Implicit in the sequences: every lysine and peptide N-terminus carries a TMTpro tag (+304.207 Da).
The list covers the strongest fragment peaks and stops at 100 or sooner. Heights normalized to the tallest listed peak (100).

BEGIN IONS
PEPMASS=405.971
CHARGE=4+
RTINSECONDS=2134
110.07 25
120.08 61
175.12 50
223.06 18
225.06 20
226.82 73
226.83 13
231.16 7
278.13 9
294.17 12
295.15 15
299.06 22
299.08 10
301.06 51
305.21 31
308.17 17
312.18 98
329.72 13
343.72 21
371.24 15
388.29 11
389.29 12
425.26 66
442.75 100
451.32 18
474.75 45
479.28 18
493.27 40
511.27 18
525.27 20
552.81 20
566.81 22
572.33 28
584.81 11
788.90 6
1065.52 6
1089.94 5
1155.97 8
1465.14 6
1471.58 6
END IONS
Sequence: RPQM[Oxidation]DTFIHR
Probability: 99%
Modified residues: oxidation on M4
Molecular formula: C64[13C]7H114N20[15N]2O19S
Calculated mass: 1619.8527 Da
Intensity explained: 46%
Cleavages seen: 7 of 9
Source protein: Ribonuclease Y 1 (rny1, Q6MNQ3)
Residues whose order the peaks leave open: P2-Q3, M4-D5
Ion assignments: 175.12 (y1), 312.18 (y2), 425.26 (y3), 572.33 (y4), 231.16 (b1 2+), 343.72 (b3 2+), 474.75 (b5 2+), 525.27 (b6 2+), 294.17 (y2-H2O), 295.15 (y2-NH3), 110.07 (Imm-H), 120.08 (Imm-F), 305.21 (tag ion)

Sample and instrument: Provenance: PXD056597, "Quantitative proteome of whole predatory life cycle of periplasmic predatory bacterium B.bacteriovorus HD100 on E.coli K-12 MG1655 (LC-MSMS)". The sample was obtained from Bdellovibrio bacteriovorus HD100. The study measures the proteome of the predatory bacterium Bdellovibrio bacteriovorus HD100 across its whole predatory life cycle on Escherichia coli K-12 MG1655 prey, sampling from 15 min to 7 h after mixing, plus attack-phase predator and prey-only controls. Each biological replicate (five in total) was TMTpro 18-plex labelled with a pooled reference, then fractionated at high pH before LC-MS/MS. Proteolytic enzyme: trypsin. The instrument in this experiment was Orbitrap Fusion Lumos.